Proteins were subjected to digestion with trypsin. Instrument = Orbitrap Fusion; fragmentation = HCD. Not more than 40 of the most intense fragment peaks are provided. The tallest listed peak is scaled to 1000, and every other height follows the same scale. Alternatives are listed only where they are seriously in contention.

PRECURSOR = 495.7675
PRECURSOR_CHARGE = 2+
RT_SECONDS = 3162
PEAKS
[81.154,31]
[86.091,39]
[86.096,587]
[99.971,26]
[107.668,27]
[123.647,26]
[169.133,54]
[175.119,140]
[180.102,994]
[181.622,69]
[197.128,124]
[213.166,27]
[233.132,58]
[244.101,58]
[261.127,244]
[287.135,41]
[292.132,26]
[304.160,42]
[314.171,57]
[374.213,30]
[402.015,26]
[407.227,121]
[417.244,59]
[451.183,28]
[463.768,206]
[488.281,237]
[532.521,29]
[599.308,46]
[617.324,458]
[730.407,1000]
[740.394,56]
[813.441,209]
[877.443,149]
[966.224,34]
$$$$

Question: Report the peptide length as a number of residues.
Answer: It has 8 residues.

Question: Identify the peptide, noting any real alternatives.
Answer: IM[Oxidation]LEAIER
Reliability: 99%
Alternatives: none

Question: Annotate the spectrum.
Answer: [(86.096, "Imm-L/I"), (175.119, "y1+"), (197.128, "b2-CH4SO+"), (233.132, "a2+"), (261.127, "b2+"), (287.135, "y2-NH3+"), (304.160, "y2+"), (314.171, "internal LEA"), (374.213, "b3+"), (417.244, "y3+"), (463.768, "p-CH4SO++"), (488.281, "y4+"), (599.308, "y5-H2O+"), (617.324, "y5+"), (730.407, "y6+"), (813.441, "y7-CH4SO+"), (877.443, "y7+")]

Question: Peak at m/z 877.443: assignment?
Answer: Assignment for m/z 877.443: y7+, i.e. the last 7 residues (MLEAIER), charge 1+.

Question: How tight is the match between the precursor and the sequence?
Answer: Error in ppm: -1.1 (calculated m/z 495.7681).

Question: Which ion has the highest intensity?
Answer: The peak at m/z 730.407 is assigned to y6+, which represents the last 6 residues (LEAIER), charge 1+.

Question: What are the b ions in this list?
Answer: b2 and b3.